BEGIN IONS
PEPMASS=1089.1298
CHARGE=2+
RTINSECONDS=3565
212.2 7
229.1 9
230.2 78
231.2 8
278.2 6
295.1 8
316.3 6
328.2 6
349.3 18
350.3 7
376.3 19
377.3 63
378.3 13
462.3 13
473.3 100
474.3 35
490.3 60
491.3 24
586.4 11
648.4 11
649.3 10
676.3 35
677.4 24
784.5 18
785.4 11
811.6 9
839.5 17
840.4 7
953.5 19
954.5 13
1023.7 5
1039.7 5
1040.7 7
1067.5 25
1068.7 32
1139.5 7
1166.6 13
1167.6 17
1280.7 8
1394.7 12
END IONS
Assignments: [(376.3, "y1"), (473.3, "y2"), (586.4, "y3"), (784.5, "y5"), (377.3, "b1"), (490.3, "b2"), (676.3, "b3"), (839.5, "b4"), (953.5, "b5"), (1067.5, "b6"), (1166.6, "b7"), (349.3, "a1"), (462.3, "a2"), (648.4, "a3"), (1039.7, "a6"), (378.3, "b1 isotope"), (474.3, "y2 isotope"), (491.3, "b2 isotope"), (785.4, "y5 isotope"), (840.4, "b4 isotope"), (954.5, "b5 isotope")]
Best match: [+229.1629]-FIWYNNVINPTLPK[+229.1629]
Chance of being right: 0.99
Mods: a TMT 6/10/11-plex tag on the N-terminus and a TMT 6/10/11-plex tag on K14 | Calculated mass: 2176.2450 Da | Intensity explained: 67% | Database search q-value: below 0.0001 | Protein match: Pancreatic triacylglycerol lipase (Pnlip, Q6P8U6) | Position in protein: 417-430 | Precursor neutral mass: 2176.245 Da | Order not fixed by the main ion series: I8-N9, P10-T11

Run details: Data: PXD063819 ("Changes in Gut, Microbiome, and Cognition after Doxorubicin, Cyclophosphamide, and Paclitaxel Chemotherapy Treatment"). The sample is from Mus musculus. The digesting enzyme was trypsin. Instrument for these spectra: Orbitrap Eclipse. MS2 resolution: low (0.5 m/z tolerance).